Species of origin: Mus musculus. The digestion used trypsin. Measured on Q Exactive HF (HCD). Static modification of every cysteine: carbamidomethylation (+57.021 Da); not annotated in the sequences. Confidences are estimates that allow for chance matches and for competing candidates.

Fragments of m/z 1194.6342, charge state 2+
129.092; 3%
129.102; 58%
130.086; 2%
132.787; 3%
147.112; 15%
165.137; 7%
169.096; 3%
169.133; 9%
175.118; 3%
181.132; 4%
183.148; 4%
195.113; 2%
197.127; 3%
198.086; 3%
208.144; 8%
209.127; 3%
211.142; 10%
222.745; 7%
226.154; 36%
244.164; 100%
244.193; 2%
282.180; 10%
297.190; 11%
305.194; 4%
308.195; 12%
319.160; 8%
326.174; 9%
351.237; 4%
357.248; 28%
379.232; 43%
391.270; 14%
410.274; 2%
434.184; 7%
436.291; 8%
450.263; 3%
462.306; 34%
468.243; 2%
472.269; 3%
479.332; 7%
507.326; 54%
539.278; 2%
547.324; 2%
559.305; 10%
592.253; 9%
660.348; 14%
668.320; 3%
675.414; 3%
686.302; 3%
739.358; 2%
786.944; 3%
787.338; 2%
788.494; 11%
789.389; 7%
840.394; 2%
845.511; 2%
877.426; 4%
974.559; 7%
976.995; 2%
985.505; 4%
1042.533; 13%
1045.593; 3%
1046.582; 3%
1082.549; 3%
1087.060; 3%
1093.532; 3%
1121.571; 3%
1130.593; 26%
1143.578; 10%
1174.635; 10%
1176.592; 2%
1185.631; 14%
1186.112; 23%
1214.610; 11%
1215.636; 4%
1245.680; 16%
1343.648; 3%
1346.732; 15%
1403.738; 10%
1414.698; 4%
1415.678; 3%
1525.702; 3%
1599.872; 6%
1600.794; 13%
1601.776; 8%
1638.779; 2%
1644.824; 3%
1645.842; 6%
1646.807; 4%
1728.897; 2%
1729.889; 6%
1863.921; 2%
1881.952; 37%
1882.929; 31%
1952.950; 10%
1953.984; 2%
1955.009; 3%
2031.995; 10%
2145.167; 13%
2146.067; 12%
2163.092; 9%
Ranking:
* KPPLAPALGEAEATGPVETSDLPK, 0.99
Modifications: none
Formula: C106H174N26O36
Monoisotopic mass: 2387.2584 Da
From protein: Cyclin-K (Ccnk, O88874)
Protein positions: 377-400
Taxon: Mus musculus
Order not fixed by the main ion series: P3-L4, P6-A7, P16-V17
Matched peaks: 147.112 (y1) | 244.164 (y2) | 357.248 (y3) | 472.269 (y4) | 559.305 (y5) | 660.348 (y6) | 789.389 (y7) | 985.505 (y9) | 1042.533 (y10) | 1143.578 (y11) | 1214.610 (y12) | 1343.648 (y13) | 1414.698 (y14) | 1600.794 (y16) | 1881.952 (y19) | 1952.950 (y20) | 976.995 (y20^2+) | 2163.092 (y22) | 1130.593 (y23^2+) | 226.154 (b2) | 436.291 (b4) | 507.326 (b5) | 675.414 (b7) | 788.494 (b8) | 845.511 (b9) | 974.559 (b10) | 1045.593 (b11) | 1174.635 (b12) | 1245.680 (b13) | 1346.732 (b14) | 1403.738 (b15) | 1599.872 (b17) | 1728.897 (b18) | 2031.995 (b21) | 1121.571 (b23^2+) | 129.102 (y1-H2O) | 130.086 (y1-NH3) | 1525.702 (y15-H2O) | 1863.921 (y19-H2O) | 2146.067 (y22-NH3) | 208.144 (b2-H2O) | 209.127 (b2-NH3) | 305.194 (b3-H2O) | 479.332 (a5) | 1185.631 (prec-H2O^2+) | 1186.112 (prec-NH3^2+) | 169.096 (internal AP) | 169.133 (internal PV-CO) | 183.148 (internal PL-CO) | 195.113 (internal PP) | 197.127 (internal PV) | 211.142 (internal PL) | 282.180 (internal PLA) | 308.195 (internal PPL) | 379.232 (internal PPLA) | 468.243 (internal PALGE) | 539.278 (internal PALGEA)